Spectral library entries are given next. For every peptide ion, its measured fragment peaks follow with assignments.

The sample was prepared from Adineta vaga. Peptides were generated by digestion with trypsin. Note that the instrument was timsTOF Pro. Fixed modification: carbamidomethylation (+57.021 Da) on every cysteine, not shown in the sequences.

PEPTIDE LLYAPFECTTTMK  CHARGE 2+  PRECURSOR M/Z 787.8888
| 227.176 | 34 | "b2"
| 301.114 | 29 |
| 348.191 | 25 | "LYA internal"
| 390.241 | 152 | "b3"
| 395.231 | 61 |
| 402.163 | 30 |
| 461.278 | 59 | "b4"
| 482.152 | 26 |
| 494.299 | 32 |
| 499.179 | 31 |
| 500.163 | 32 |
| 517.190 | 72 |
| 581.297 | 27 | "y5"
| 581.331 | 70 |
| 652.369 | 97 |
| 662.229 | 33 |
| 680.254 | 42 |
| 719.257 | 24 |
| 723.405 | 217 |
| 737.276 | 30 |
| 741.327 | 50 | "y6"
| 811.408 | 33 |
| 836.490 | 74 |
| 850.360 | 34 |
| 870.371 | 65 | "y7"
| 882.449 | 26 |
| 893.510 | 285 |
| 983.549 | 32 |
| 1017.437 | 82 | "y8"
| 1056.574 | 140 |
| 1096.480 | 29 | "y9-H2O"
| 1114.492 | 999 | "y9"
| 1171.603 | 77 |
| 1185.529 | 233 | "y10"
| 1272.651 | 33 |
| 1348.593 | 118 | "y11"
| 1555.753 | 54 |
| 1572.807 | 109 |
| 1573.759 | 53 |
| 5000.000 | 317 |
Chance of being right: 99%

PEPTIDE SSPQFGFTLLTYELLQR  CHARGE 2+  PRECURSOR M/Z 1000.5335
| 382.168 | 33 | "b4-H2O"
| 400.184 | 82 | "b4"
| 416.261 | 39 | "y3"
| 529.243 | 46 | "b5-H2O"
| 529.343 | 37 | "y4"
| 547.252 | 99 | "b5"
| 549.280 | 36 |
| 568.251 | 41 |
| 577.277 | 57 | "PQFGF internal"
| 604.275 | 38 | "b6"
| 613.275 | 40 |
| 659.317 | 45 |
| 733.335 | 43 | "b7-H2O"
| 751.342 | 130 | "b7"
| 821.452 | 73 | "y6"
| 834.379 | 64 | "b8-H2O"
| 852.396 | 58 | "b8"
| 922.500 | 249 | "y7"
| 947.461 | 47 | "b9-H2O"
| 949.474 | 111 |
| 993.503 | 37 |
| 1035.588 | 166 | "y8"
| 1078.557 | 68 | "b10"
| 1148.667 | 116 | "y9"
| 1249.714 | 146 | "y10"
| 1453.805 | 131 | "y12"
| 1798.845 | 45 |
| 1807.967 | 171 | "y15-H2O"
| 1825.986 | 999 | "y15"
| 1979.975 | 68 |
| 1982.045 | 108 |
| 1998.953 | 151 |
| 1998.970 | 226 |
| 2000.055 | 439 | "prec"
| 2501.338 | 33 |
| 3179.605 | 47 |
| 3286.788 | 57 |
| 3365.661 | 100 |
| 3480.766 | 79 |
| 5000.000 | 132 |
Chance of being right: 99%

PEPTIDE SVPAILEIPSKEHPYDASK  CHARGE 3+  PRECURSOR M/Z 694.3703
| 282.181 | 34 | "PAI internal"
| 305.186 | 15 |
| 367.268 | 18 |
| 395.265 | 30 | "PAIL internal"
| 496.314 | 27 |
| 524.307 | 92 | "PAILE internal"
| 579.290 | 28 | "PSKEH internal"
| 582.299 | 18 |
| 583.275 | 20 | "y5"
| 620.792 | 22 |
| 621.302 | 20 |
| 637.396 | 40 | "PAILEI internal"
| 662.320 | 15 | "y6-H2O"
| 680.326 | 126 | "y6"
| 686.349 | 44 | "y12^2"
| 696.371 | 37 |
| 742.856 | 14 |
| 796.411 | 23 |
| 799.371 | 22 | "y7-H2O"
| 817.389 | 66 | "y7"
| 846.358 | 21 |
| 900.415 | 24 |
| 946.427 | 33 | "y8"
| 954.432 | 18 |
| 997.441 | 20 |
| 1145.522 | 49 |
| 1215.666 | 19 |
| 1215.680 | 20 |
| 1258.604 | 91 | "y11"
| 1258.610 | 257 |
| 1371.693 | 103 | "y12"
| 1386.711 | 153 |
| 1500.736 | 130 | "y13"
| 1613.821 | 181 | "y14"
| 1661.864 | 19 |
| 1726.902 | 190 | "y15"
| 1797.941 | 85 | "y16"
| 1876.984 | 35 | "y17-H2O"
| 1894.995 | 999 | "y17"
| 5000.000 | 22 |
Chance of being right: 99%